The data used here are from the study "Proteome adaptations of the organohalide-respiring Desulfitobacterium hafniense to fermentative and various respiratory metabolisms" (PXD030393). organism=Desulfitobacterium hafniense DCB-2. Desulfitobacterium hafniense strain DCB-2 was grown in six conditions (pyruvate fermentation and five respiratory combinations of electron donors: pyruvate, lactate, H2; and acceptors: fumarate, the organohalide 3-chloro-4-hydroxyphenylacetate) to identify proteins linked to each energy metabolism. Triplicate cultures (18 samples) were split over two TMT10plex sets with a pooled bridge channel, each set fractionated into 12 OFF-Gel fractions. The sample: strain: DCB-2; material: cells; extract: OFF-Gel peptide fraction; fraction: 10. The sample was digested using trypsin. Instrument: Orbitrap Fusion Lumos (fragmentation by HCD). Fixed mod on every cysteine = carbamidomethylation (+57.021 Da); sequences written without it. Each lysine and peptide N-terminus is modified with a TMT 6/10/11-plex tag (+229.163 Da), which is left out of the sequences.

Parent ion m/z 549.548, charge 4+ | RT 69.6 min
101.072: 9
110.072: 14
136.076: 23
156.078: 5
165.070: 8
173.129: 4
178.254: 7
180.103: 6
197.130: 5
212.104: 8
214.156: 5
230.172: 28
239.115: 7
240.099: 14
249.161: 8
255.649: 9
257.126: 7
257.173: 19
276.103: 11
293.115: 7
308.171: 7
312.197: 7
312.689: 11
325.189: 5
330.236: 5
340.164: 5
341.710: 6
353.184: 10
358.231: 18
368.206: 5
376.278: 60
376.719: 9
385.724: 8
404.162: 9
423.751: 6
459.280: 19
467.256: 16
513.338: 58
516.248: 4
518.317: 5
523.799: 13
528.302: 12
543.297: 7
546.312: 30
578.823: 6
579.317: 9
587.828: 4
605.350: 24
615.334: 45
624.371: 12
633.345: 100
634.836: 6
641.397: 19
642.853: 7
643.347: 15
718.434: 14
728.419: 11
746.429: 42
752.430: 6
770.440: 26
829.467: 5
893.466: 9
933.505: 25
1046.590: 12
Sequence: QTSSIM[Oxidation]QQLYEQHK [0.99]
Share of listed intensity explained: 84%
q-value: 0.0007
Protein match: DNA topoisomerase 3 (topB, B8FZ29)
Species: Desulfitobacterium hafniense
Assignments:
101.072: 9 Q immonium
110.072: 14 H immonium
136.076: 23 Y immonium
156.078: 5 ?
165.070: 8 ?
173.129: 4 ?
178.254: 7 ?
180.103: 6 ?
197.130: 5 ?
212.104: 8 ?
214.156: 5 ?
230.172: 28 whole tag
239.115: 7 ?
240.099: 14 ?
249.161: 8 ?
255.649: 9 ?
257.126: 7 internal QQ
257.173: 19 y2²⁺
276.103: 11 internal M[Oxidation]Q
293.115: 7 internal YE
308.171: 7 ?
312.197: 7 ?
312.689: 11 y3-NH3²⁺
325.189: 5 ?
330.236: 5 a1
340.164: 5 ?
341.710: 6 ?
353.184: 10 ?
358.231: 18 b1
368.206: 5 ?
376.278: 60 y1
376.719: 9 y4-H2O²⁺
385.724: 8 y4²⁺
404.162: 9 internal M[Oxidation]QQ
423.751: 6 ?
459.280: 19 b2
467.256: 16 y5²⁺
513.338: 58 y2
516.248: 4 ?
518.317: 5 a3
523.799: 13 y6²⁺
528.302: 12 b3-H2O
543.297: 7 ?
546.312: 30 b3
578.823: 6 y7-H2O²⁺
579.317: 9 y7-NH3²⁺
587.828: 4 y7²⁺
605.350: 24 a4
615.334: 45 b4-H2O
624.371: 12 y3-NH3
633.345: 100 b4
634.836: 6 ?
641.397: 19 y3
642.853: 7 y8-H2O²⁺
643.347: 15 y8-NH3²⁺
718.434: 14 a5
728.419: 11 b5-H2O
746.429: 42 b5
752.430: 6 y4-H2O
770.440: 26 y4
829.467: 5 b6-CH4SO
893.466: 9 b6
933.505: 25 y5
1046.590: 12 y6